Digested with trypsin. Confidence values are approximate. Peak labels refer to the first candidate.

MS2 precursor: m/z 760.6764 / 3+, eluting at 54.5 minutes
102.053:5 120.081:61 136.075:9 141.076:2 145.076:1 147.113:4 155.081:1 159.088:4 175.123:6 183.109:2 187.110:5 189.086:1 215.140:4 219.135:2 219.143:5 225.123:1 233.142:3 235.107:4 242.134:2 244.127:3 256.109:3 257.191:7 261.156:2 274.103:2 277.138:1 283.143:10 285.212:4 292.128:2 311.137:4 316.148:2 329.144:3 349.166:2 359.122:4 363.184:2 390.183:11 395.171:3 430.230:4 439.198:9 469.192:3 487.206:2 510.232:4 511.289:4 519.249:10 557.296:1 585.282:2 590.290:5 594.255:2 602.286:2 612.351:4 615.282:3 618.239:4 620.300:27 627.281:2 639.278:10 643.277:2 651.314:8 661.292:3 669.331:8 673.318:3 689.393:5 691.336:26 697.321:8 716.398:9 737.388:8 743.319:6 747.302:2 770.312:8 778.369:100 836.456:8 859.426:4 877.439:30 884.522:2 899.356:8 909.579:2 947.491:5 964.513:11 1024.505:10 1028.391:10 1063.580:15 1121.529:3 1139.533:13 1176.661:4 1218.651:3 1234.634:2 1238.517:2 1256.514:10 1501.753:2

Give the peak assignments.
120.08 (imm(F)), 136.08 (imm(Y)), 187.11 (int(VS)), 283.14 (a2), 292.13 (int(YQ)), 311.14 (b2), 329.14 (int(QAE)), 439.20 (b3), 487.21 (int(EELD)), 510.23 (b4), 519.25 (y4), 602.29 (y5-H2O), 620.30 (y5), 639.28 (b5), 673.32 (y6-H2O), 691.34 (y6), 770.31 (b6), 778.37 (y7), 859.43 (y8-H2O), 877.44 (y8), 899.36 (b7), 1024.51 (y9), 1028.39 (b8), 1121.53 (y10-H2O), 1139.53 (y10), 1238.52 (b10-H2O), 1256.51 (b10)

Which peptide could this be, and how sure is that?
FYQAEMEELDFVSATEQSR
Assignment confidence: 99%

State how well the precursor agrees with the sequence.
We calculate m/z 760.6757, so the error is +0.9 ppm.

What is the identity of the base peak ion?
m/z 778.369 is y7: the last 7 residues (SATEQSR), charge 1+.